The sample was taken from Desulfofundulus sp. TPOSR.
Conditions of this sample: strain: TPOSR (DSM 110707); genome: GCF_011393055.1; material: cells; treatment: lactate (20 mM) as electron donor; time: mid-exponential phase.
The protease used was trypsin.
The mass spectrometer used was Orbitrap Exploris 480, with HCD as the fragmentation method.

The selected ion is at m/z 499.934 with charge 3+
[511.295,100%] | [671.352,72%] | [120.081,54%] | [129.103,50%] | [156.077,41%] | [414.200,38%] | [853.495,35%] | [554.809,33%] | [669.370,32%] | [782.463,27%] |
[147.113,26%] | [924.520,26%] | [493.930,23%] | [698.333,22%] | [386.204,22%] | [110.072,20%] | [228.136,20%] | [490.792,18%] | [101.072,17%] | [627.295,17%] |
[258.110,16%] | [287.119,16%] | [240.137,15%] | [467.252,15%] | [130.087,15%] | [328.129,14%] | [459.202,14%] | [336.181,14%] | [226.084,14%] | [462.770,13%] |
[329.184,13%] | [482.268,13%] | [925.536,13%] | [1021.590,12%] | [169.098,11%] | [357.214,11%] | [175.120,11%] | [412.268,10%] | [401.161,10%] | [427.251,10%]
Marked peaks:
| m/z | ion |
|---|---|
| 101.072 | a1+ |
| 110.072 | H immonium |
| 120.081 | F immonium |
| 129.103 | y1-H2O+ |
| 130.087 | y1-NH3+ |
| 147.113 | y1+ |
| 169.098 | int PA |
| 226.084 | b2-NH3+ |
| 240.137 | int PAA |
| 258.110 | int EQ |
| 412.268 | y3+ |
| 427.251 | y7++ |
| 459.202 | b4-H2O+ |
| 462.770 | y8++ |
| 493.930 | p-H2O+++ |
| 511.295 | y9++ |
| 554.809 | y10++ |
| 627.295 | b6-H2O+ |
| 669.370 | y5+ |
| 698.333 | b7-H2O+ |
| 782.463 | y6+ |
| 853.495 | y7+ |
| 924.520 | y8+ |
| 1021.590 | y9+ |
What it could be:
  QNFSPAALEQHKK, probability 99%
Molecular formula: C66H104N20O20; Monoisotopic mass: 1496.7736 Da; Share of listed intensity explained: 64%; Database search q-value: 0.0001; From protein: Bacillopeptidase F (SAMN02745219_03208, A0A1M6LPT4); Residues: 101-113; Precursor neutral mass: 1496.780 Da; Order not fixed by the main ion series: Q1-F3, E9-Q10, H11-K12